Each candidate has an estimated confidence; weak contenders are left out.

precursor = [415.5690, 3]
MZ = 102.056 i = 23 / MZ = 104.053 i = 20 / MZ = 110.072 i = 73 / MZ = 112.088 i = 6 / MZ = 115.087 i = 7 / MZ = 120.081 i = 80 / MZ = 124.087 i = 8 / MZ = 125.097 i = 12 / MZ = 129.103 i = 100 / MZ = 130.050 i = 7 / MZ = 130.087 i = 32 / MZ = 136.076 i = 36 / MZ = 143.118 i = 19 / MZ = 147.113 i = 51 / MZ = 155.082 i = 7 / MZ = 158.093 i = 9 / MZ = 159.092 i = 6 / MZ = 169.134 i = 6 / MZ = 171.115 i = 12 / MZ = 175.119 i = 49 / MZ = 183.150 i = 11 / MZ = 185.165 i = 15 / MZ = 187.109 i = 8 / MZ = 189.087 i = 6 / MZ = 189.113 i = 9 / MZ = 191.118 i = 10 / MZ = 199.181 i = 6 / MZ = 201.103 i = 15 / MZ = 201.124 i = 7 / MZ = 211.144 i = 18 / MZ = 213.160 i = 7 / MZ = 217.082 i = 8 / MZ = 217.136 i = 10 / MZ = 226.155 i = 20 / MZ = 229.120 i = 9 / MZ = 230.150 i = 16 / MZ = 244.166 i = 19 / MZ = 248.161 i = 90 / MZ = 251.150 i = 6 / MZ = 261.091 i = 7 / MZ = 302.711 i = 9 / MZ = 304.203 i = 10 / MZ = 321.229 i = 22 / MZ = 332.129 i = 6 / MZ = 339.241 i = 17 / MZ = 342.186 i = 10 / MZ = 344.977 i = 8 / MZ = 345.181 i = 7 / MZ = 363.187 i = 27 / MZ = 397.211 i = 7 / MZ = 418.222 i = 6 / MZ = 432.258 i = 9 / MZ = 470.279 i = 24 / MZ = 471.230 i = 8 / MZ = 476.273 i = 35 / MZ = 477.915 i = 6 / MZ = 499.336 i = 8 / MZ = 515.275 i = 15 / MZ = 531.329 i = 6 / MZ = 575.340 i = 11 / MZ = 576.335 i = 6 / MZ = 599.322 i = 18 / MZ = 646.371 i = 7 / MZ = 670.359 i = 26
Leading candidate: KPLMEAVLDTK - 99%
Calculated monoisotopic mass: 1243.6846 Da
Share of listed intensity explained: 49%
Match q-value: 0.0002
From protein: ATP-dependent 6-phosphofructokinase (emp-3, Q7SI23)
Species: Neurospora crassa
Order taken from the database: K1-P2
Labelled peaks:
  102.056 immonium E
  104.053 immonium M
  129.103 y1-H2O
  130.087 y1-NH3
  147.113 y1
  226.155 b2
  230.150 y2-H2O
  248.161 y2
  321.229 b3-H2O
  332.129 int MEA
  339.241 b3
  342.186 int PLM
  345.181 y3-H2O
  363.187 y3
  470.279 b4
  471.230 int PLME
  476.273 y4
  575.340 y5
  599.322 b5
  646.371 y6
  670.359 b6

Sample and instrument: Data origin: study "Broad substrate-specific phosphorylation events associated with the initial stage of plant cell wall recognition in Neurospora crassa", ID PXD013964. Species of origin: Neurospora crassa. Sample details: strain: FGSC 2489; genotype: wild type; medium: Vogel's salts, pre-grown on 2% sucrose; treatment: glucomannodextrins; dose: 2 mM; time: 2 minute; extract: IMAC phosphopeptide enrichment. Protease used: trypsin. For these measurements the instrument was Q Exactive.